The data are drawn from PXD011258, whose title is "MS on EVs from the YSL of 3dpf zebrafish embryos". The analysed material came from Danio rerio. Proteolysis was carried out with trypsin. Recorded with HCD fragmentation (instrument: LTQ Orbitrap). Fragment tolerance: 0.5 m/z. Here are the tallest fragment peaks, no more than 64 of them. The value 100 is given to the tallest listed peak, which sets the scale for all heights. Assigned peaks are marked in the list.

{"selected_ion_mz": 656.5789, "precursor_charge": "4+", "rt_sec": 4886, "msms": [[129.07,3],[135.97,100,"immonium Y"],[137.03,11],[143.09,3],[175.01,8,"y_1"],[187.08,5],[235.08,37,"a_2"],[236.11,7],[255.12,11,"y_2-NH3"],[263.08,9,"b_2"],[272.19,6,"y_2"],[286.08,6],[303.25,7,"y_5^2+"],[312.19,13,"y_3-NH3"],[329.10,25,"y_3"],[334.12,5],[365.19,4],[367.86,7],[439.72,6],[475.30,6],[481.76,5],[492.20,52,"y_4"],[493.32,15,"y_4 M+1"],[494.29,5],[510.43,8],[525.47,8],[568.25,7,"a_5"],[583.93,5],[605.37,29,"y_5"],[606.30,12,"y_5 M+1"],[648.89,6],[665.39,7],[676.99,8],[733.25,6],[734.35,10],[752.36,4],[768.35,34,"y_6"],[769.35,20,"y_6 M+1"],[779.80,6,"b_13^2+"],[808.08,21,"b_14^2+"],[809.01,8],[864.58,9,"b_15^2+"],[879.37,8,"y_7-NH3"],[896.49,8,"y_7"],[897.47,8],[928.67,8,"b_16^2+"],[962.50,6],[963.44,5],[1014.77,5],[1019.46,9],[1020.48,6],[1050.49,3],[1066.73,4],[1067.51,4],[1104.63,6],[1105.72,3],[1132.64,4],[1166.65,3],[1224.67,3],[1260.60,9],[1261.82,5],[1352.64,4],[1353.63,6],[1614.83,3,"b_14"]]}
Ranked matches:
  YVEGFPLHRDDIDGIQYLYGPR [99%]
Modified residues: none; Theoretical neutral mass: 2622.2867 Da; Explained intensity: 66%; Bonds covered: 10 of 21; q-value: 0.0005; Protein's organism: Danio rerio; Neutral mass: 2622.286 Da; Order taken from the database: Y1-V2, E3-D13